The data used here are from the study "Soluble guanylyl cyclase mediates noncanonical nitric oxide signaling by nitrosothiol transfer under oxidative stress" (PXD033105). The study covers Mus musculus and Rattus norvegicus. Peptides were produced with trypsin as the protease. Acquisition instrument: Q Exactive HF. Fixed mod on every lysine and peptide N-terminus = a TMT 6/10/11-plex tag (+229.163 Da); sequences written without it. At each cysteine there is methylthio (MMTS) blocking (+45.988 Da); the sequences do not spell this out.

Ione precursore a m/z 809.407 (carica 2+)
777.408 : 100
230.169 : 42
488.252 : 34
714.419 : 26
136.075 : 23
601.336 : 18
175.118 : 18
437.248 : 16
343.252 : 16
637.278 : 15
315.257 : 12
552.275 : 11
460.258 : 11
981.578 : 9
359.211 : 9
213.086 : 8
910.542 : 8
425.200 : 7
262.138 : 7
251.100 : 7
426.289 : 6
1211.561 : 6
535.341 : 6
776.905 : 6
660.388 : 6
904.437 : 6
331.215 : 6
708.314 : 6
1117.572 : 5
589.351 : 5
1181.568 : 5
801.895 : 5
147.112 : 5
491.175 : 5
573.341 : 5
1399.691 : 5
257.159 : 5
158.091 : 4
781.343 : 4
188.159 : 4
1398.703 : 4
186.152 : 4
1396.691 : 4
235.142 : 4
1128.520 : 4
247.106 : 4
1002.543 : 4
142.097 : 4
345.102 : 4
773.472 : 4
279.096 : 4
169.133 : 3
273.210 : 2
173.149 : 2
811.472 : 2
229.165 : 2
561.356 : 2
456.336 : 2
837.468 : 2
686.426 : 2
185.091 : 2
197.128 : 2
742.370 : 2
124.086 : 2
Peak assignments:
imm Y: 136.075
y(1)-NH3: 158.091
y(1): 175.118
whole tag: 230.169
y(2)-NH3: 257.159
a(1): 315.257
b(1): 343.252
internal GGDD: 345.102
b(2)-CH4SO: 426.289
y(3): 437.248
y(4): 552.275
b(3)-CH4SO: 589.351
b(4)-CH4SO: 660.388
b(5)-CH4SO: 773.472
parent-CH4SO++: 777.408
y(7): 781.343
b(5): 837.468
b(8)-CH4SO: 1002.543
b(9)-CH4SO: 1117.572
y(10): 1128.520
b(9): 1181.568
y(11)-CH4SO: 1211.561
Peptide: LM[+15.9949]YAIGGDDYVR (0.99)
Modifications: oxidation on M2; Molecular formula: C69[13C]4H113N16[15N]O22S; Monoisotopic mass: 1616.8071 Da; Matched intensity: 53%; Cleavages seen: 6 of 11; Source protein: Prenylcysteine oxidase 1 (Pcyox1, Q99ML5); Residues: 182-193; Organism: Rattus norvegicus; Residues whose order the peaks leave open: Y3-I5, G6-D8, Y10-V11